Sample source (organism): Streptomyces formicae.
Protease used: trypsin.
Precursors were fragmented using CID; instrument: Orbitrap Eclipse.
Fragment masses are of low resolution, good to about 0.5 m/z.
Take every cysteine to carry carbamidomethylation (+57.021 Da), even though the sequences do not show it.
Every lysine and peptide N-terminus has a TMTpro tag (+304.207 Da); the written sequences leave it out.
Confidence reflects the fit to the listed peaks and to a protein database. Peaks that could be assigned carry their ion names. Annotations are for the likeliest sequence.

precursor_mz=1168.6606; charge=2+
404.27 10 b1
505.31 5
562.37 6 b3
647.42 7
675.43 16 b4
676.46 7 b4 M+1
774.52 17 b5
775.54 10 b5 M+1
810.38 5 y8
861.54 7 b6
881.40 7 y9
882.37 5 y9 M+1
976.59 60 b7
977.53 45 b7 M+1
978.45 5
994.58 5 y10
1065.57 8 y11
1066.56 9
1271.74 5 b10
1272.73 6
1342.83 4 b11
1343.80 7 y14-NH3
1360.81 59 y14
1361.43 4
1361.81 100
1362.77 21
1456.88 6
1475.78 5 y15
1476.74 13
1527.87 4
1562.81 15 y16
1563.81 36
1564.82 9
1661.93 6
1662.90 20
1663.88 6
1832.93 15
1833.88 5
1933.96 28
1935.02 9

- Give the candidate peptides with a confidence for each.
  VTGLVSDPVVALAYAAAATSR, 99%

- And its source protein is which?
  Oxidoreductase (KY5_6677, A0A291QJS7), residues 45 to 65.

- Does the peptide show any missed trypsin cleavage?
  No missed cleavages.